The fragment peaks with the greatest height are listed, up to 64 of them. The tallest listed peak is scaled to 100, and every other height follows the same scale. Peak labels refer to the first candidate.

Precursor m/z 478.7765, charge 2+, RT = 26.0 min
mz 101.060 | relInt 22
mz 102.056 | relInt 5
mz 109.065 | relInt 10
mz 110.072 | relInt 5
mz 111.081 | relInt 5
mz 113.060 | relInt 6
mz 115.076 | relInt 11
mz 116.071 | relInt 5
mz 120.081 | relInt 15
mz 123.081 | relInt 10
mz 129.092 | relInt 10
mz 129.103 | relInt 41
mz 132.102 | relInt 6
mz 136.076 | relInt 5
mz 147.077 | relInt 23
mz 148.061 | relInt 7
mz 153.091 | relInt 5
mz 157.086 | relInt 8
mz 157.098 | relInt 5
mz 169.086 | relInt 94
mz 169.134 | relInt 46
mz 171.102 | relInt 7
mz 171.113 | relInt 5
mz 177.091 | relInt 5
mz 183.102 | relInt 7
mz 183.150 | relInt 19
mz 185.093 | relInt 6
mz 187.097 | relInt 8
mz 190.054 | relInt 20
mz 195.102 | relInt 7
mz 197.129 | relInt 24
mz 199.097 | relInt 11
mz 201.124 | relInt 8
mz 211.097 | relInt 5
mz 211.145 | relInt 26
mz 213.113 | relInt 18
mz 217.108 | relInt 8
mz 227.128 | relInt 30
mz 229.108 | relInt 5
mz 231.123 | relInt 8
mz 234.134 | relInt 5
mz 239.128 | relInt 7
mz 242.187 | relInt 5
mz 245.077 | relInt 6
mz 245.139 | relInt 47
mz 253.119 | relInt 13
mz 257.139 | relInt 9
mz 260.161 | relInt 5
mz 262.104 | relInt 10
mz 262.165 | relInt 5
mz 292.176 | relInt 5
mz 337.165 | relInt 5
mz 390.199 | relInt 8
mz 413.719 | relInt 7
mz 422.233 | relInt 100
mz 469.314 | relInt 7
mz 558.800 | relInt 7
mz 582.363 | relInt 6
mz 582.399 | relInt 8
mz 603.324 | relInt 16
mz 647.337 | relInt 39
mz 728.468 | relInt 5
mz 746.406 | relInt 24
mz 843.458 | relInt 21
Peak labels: {"y1": 148.061, "y2": 262.104, "y3": 390.199, "y6": 647.337, "y7": 746.406, "y8": 843.458, "y8²⁺": 422.233, "b2": 211.145, "y2-NH3": 245.077, "y8-NH3²⁺": 413.719, "a2": 183.150, "internal-PVGSLK": 582.363, "Imm-E": 102.056}
Peptide candidates:
#1 IPVGSLKNE (very high)
Modifications: none
Molecular formula: C42H73N11O14
Monoisotopic mass: 955.5338 Da
Precursor mass error: +4.8 ppm
Protein match: Secretogranin-2 (Scg2, Q03517)
Measured neutral mass: 955.538 Da
Residues whose order the peaks leave open: G4-L6

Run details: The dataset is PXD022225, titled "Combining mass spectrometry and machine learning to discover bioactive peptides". The analysed material came from Mus musculus. Experimental condition: material: brain; strain: C57BL/KS; genotype: Lepr db/+; health: lean control; time: age 15 weeks. Peptides analyzed as is, no protease digest. Fragmentation method: HCD.